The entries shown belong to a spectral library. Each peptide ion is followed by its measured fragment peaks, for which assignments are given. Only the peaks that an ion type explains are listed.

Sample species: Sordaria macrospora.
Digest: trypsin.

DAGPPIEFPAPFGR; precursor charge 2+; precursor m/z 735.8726
120.08 ... 6.71 "Imm-F"
127.09 ... 12.10 "int. GP-CO"
155.08 ... 12.76 "int. GP"
159.08 ... 3.77 "a2+"
167.12 ... 1.43 "int. PP-CO"
175.12 ... 5.28 "y1+"
183.15 ... 12.85 "int. PI-CO"
187.07 ... 6.80 "b2+"
195.11 ... 1.18 "int. PP"
211.14 ... 5.18 "int. PI"
226.08 ... 1.00 "b3-H2O+"
232.14 ... 4.16 "y2+"
243.13 ... 1.55 "int. IE"
244.09 ... 5.89 "b3+"
245.13 ... 1.48 "int. FP"
252.13 ... 7.46 "int. GPP"
308.20 ... 12.08 "int. PPI"
340.19 ... 5.30 "int. PIE"
341.15 ... 13.68 "b4+"
365.22 ... 4.25 "int. GPPI"
379.20 ... 1.04 "y3+"
437.24 ... 14.27 "int. PPIE"
438.20 ... 4.90 "b5+"
459.24 ... 4.97 "y4-NH3+"
476.26 ... 28.32 "y4+"
487.26 ... 1.88 "int. PIEF"
523.28 ... 1.83 "a6+"
547.30 ... 7.82 "y5+"
551.28 ... 5.77 "b6+"
565.80 ... 8.83 "y10++"
584.31 ... 7.20 "int. PPIEF"
605.32 ... 1.13 "y11-H2O++"
614.33 ... 67.58 "y11++"
627.32 ... 4.01 "y6-NH3+"
644.35 ... 99.66 "y6+"
662.31 ... 2.01 "b7-H2O+"
680.32 ... 5.28 "b7+"
791.42 ... 73.73 "y7+"
902.45 ... 5.29 "y8-H2O+"
920.46 ... 58.79 "y8+"
1033.55 ... 23.08 "y9+"
1130.60 ... 100.00 "y10+"
1227.65 ... 7.03 "y11+"
1284.68 ... 2.79 "y12+"
Posterior probability: 0.99

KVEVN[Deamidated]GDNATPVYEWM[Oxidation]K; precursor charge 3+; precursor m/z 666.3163
147.11 ... 3.96 "y1+"
159.09 ... 2.75 "Imm-W"
169.13 ... 27.29 "int. PV-CO"
173.09 ... 2.00 "int. AT"
197.13 ... 17.14 "int. PV"
199.11 ... 1.89 "int. TP"
201.12 ... 2.59 "int. VE-CO"
228.17 ... 1.79 "b2+"
229.12 ... 3.34 "int. VE"
230.15 ... 2.13 "y2-CH4SO+"
288.08 ... 3.38 "int. N[Deamidated]GD"
293.11 ... 1.65 "int. YE"
294.15 ... 6.18 "y2+"
334.12 ... 2.11 "int. WM[Oxidation]"
357.21 ... 5.41 "b3+"
360.19 ... 2.91 "int. PVY"
402.13 ... 4.51 "int. N[Deamidated]GDN"
416.23 ... 9.50 "y3-CH4SO+"
428.29 ... 2.17 "a4+"
452.73 ... 4.35 "y7-CH4SO++"
456.28 ... 12.18 "b4+"
464.72 ... 8.80 "b9++"
479.19 ... 2.57 "int. YEW"
480.23 ... 16.44 "y3+"
484.73 ... 22.18 "y7++"
489.23 ... 10.17 "int. PVYE"
506.73 ... 1.80 "b10-NH3++"
515.24 ... 4.06 "b10++"
535.26 ... 2.16 "y8++"
545.27 ... 2.11 "y4-CH4SO+"
571.31 ... 5.17 "b5+"
609.27 ... 8.75 "y4+"
628.33 ... 1.64 "b6+"
675.32 ... 8.84 "int. PVYEW"
708.34 ... 23.72 "y5-CH4SO+"
725.35 ... 1.70 "b7-H2O+"
743.36 ... 14.66 "b7+"
772.33 ... 43.80 "y5+"
807.40 ... 7.29 "y6-CH4SO+"
822.35 ... 5.03 "int. PVYEWM[Oxidation]"
839.38 ... 1.98 "b8-H2O+"
840.37 ... 6.46 "b8-NH3+"
857.40 ... 41.14 "b8+"
871.40 ... 12.50 "y6+"
900.44 ... 6.94 "a9+"
904.46 ... 72.27 "y7-CH4SO+"
910.42 ... 3.64 "b9-H2O+"
911.41 ... 5.26 "b9-NH3+"
928.44 ... 42.16 "b9+"
950.44 ... 2.55 "y7-H2O+"
968.45 ... 100.00 "y7+"
1001.49 ... 2.64 "a10+"
1005.51 ... 2.16 "y8-CH4SO+"
1011.47 ... 8.42 "b10-H2O+"
1012.45 ... 1.71 "b10-NH3+"
1029.49 ... 14.94 "b10+"
1069.50 ... 4.80 "y8+"
Posterior probability: 0.98

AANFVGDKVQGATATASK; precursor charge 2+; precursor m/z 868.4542
120.08 ... 1.85 "Imm-F"
129.10 ... 12.62 "y1-H2O+"
130.09 ... 2.46 "y1-NH3+"
143.08 ... 5.14 "b2+"
147.11 ... 8.28 "y1+"
173.09 ... 1.75 "int. AT"
186.09 ... 1.91 "int. AN"
216.14 ... 6.75 "y2-H2O+"
234.12 ... 6.07 "int. NF-CO"
234.15 ... 18.49 "y2+"
257.12 ... 31.37 "b3+"
262.12 ... 6.18 "int. NF"
287.17 ... 1.36 "y3-H2O+"
305.18 ... 14.56 "y3+"
333.15 ... 2.89 "int. ANF"
361.19 ... 3.11 "int. NFV"
376.20 ... 31.31 "a4+"
400.22 ... 2.84 "int. VGDK"
404.19 ... 37.69 "b4+"
406.23 ... 19.37 "y4+"
432.22 ... 3.19 "int. ANFV"
458.24 ... 12.08 "y10-H2O++"
475.27 ... 10.40 "a5+"
477.27 ... 11.78 "y5+"
486.24 ... 7.14 "b5-NH3+"
503.26 ... 11.71 "b5+"
578.31 ... 13.06 "y6+"
617.33 ... 8.08 "y13++"
649.35 ... 3.58 "y7+"
666.86 ... 7.30 "y14++"
675.31 ... 4.53 "b7+"
706.37 ... 25.54 "y8+"
707.37 ... 2.42 "b15-H2O++"
740.40 ... 15.42 "y15++"
797.42 ... 16.64 "y16++"
816.42 ... 2.90 "y9-H2O+"
817.41 ... 14.64 "y9-NH3+"
832.94 ... 5.26 "y17++"
834.43 ... 23.84 "y9+"
884.46 ... 2.92 "b9-H2O+"
902.48 ... 19.57 "b9+"
915.48 ... 2.83 "y10-H2O+"
933.50 ... 29.34 "y10+"
1030.53 ... 14.63 "b10+"
1061.60 ... 24.81 "y11+"
1087.54 ... 4.31 "b11+"
1158.58 ... 7.66 "b12+"
1176.62 ... 15.06 "y12+"
1215.63 ... 13.40 "y13-H2O+"
1233.64 ... 100.00 "y13+"
1259.65 ... 3.42 "b13+"
1314.69 ... 3.52 "y14-H2O+"
1330.67 ... 3.70 "b14+"
1332.71 ... 28.98 "y14+"
1413.70 ... 2.54 "b15-H2O+"
1431.72 ... 3.29 "b15+"
1479.78 ... 8.10 "y15+"
1502.79 ... 4.48 "b16+"
Posterior probability: 0.99